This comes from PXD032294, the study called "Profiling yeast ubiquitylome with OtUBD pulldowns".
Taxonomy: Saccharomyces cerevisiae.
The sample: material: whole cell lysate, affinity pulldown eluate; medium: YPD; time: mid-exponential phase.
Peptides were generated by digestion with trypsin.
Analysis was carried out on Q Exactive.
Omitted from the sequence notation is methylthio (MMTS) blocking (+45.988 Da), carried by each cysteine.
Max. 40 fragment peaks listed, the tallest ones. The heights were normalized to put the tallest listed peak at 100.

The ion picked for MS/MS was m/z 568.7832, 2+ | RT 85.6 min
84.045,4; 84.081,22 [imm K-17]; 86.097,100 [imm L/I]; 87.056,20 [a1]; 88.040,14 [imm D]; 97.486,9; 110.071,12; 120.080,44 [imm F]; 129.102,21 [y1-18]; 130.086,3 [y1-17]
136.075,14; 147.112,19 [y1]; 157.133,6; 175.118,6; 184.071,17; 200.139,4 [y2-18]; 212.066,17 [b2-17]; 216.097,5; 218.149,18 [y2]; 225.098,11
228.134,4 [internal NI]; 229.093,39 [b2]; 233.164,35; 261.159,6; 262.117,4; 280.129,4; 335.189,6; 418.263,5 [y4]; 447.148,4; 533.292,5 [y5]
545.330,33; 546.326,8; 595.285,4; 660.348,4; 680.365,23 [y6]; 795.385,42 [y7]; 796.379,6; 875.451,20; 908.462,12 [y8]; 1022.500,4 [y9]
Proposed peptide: NNIDFDSIAK
Reliability: 99%
Mods: none
Error: +0.8 ppm
Explained intensity: 66%
Protein match: Peptide-N(4)-(N-acetyl-beta-glucosaminyl)asparagine amidase (PNG1, Q02890)
Residues: 8-17